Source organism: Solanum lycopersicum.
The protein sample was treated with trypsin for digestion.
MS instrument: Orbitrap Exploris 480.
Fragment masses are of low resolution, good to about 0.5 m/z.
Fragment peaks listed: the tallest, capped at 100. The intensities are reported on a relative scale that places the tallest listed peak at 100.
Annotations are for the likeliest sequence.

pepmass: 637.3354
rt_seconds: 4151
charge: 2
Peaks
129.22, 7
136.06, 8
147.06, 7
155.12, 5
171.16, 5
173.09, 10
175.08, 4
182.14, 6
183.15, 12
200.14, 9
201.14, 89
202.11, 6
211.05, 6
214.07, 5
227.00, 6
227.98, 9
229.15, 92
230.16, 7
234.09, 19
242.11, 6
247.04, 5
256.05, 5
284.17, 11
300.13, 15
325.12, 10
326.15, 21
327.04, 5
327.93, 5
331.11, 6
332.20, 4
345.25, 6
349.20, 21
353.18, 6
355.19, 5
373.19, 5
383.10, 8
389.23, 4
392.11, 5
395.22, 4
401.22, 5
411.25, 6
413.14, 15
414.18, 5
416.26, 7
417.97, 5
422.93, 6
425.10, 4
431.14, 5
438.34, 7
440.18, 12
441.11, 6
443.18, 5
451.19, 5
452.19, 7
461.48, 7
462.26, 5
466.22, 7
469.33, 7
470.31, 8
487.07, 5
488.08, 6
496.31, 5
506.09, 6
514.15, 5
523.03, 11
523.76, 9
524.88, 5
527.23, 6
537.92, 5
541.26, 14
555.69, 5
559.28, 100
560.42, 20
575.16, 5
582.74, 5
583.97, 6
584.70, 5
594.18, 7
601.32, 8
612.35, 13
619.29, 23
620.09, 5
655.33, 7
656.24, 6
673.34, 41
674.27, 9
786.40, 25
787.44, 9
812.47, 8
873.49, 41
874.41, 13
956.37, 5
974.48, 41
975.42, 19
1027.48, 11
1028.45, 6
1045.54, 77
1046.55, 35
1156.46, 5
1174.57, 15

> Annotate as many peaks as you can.
147.06  y1
201.14  a2
211.05  b2-H2O
229.15  b2
234.09  y2
300.13  b3
331.11  y3-H2O
349.20  y3
373.19  a4
383.10  b4-H2O
401.22  b4
462.26  y4
523.76  y10^2+
541.26  y5-H2O
559.28  y5
560.42  y5 M+1
601.32  b6
655.33  y6-H2O
673.34  y6
674.27  y6 M+1
786.40  y7
787.44  y7 M+1
812.47  b8
873.49  y8
874.41  y8 M+1
974.48  y9
975.42  y9 M+1
1027.48  y10-H2O
1045.54  y10
1046.55  y10 M+1
1174.57  y11

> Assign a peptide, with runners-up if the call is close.
VEATSINPLDSK
Confidence: 0.99

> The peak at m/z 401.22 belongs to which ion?
At m/z 401.22: b4, corresponding to the first 4 residues (VEAT), charge 1+.

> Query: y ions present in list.
y1, y2, y3, y4, y5, y6, y7, y8, y9, y10 and y11.

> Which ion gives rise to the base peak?
mz=559.28; ion=y5; description=the last 5 residues (PLDSK), charge 1+

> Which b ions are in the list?
b2, b3, b4, b6 and b8.